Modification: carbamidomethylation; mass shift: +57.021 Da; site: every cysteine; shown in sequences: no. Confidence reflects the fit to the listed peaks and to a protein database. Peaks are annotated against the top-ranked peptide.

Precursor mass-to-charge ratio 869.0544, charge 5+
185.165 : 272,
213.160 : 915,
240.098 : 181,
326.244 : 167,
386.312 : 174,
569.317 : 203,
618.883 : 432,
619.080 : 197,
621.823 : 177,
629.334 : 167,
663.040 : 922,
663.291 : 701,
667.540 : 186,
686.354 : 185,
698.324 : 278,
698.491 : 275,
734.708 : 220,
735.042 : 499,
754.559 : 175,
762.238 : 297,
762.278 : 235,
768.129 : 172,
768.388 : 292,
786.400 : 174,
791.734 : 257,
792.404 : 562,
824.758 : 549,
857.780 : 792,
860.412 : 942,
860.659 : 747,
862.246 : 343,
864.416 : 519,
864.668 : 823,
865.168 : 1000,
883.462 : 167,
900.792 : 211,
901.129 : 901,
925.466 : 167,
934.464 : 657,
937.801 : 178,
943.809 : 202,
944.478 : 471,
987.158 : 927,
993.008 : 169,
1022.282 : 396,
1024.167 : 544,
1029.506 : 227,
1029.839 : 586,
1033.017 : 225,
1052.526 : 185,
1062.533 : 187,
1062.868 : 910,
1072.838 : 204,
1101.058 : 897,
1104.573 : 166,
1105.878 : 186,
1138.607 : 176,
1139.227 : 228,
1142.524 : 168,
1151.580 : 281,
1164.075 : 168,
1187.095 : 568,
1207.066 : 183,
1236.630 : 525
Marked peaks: 629.334 = y6, 686.354 = y7, 1104.573 = y11, 934.464 = y18++, 1052.526 = y20++, 1101.058 = y21++, 1151.580 = y22++, 1187.095 = y23++, 791.734 = y23+++, 1236.630 = y24++, 824.758 = y24+++, 857.780 = y25+++, 900.792 = y26+++, 943.809 = y27+++, 1029.506 = y29+++, 1062.533 = y30+++, 1139.227 = y32+++, 925.466 = y18-H2O++, 326.244 = int IVI, 901.129 = y26+++ iso1, 1029.839 = y29+++ iso1, 1062.868 = y30+++ iso1
Best hit: EDVKIVIKTEVQEEEVVATPVHPTDLEAHGTLFGPGQATR as its M+1 isotope (favoured, 80%); else EDVKIVIKTEVQ(deam)EEEVVATPVHPTDLEAHGTLFGPGQATR (outside chance, 10%)
Either deamidation, or the instrument picked a heavier isotope.
Protein match: Zinc finger protein 746 (ZNF746, Q6NUN9) | Position in protein: 279-318 | Observed mass: 4340.236 Da (M+1 peak)

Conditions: Derived from Homo sapiens. The sample: strain: U2OS; material: cells; extract: SUMO-modified peptides enriched; method: Q Exactive HF, fractionated; fraction: fraction 4. Dissociation method: HCD.